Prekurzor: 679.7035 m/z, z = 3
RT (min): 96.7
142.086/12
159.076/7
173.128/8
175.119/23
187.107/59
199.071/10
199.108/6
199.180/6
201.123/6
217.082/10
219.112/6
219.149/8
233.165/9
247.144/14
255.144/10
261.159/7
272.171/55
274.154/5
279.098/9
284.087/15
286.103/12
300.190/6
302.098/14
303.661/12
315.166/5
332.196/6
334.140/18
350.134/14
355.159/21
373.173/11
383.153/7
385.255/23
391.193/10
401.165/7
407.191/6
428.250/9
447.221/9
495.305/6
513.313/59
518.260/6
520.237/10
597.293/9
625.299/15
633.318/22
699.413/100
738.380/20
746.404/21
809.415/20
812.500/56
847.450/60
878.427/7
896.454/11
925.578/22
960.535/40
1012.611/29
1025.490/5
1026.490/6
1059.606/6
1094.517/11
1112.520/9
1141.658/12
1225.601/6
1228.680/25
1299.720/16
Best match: KYDAFLASESLIK[+58.0055]QIPR (confidence 75%); or another sequence or form (confidence 25%)
Observed mass: 2036.089 Da
Assignments:
ion	m/z
y1	175.12
y2	272.17
y3	385.26
y4	513.31
y5	699.41
y6	812.50
y7	925.58
y8	1012.61
y9	1141.66
y10	1228.68
y11	1299.72
b3	407.19
b5	625.30
b6	738.38
b7	809.42
b8	896.45
b9	1025.49
b10	1112.52
b11	1225.60
y2-NH3	255.14
y4-H2O	495.31
b2-H2O	274.15
b8-H2O	878.43
b10-H2O	1094.52
int(AS)	159.08
int(SL-CO)	173.13
int(SE-H2O)	199.07
int(SL)	201.12
int(SE)	217.08
int(AF)	219.11
int(FL-CO)	233.17
int(FL)	261.16
int(YD)	279.10
int(IK[+58.0055])	300.19
int(K[+58.0055]Q)	315.17
int(AFL)	332.20
int(DAF)	334.14
int(YDA)	350.13
int(IK[+58.0055]Q)	428.25
int(DAFL)	447.22
b9 isotope	1026.49

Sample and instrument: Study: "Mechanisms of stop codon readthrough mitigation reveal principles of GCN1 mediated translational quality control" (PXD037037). Species in the dataset: Caenorhabditis elegans and Homo sapiens. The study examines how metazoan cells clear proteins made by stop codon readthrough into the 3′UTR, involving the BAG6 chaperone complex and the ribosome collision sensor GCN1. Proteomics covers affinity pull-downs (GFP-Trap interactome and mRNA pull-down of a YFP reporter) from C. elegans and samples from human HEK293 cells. Digestion: trypsin. The fragmentation method was HCD, and the measurements were made on Q Exactive HF.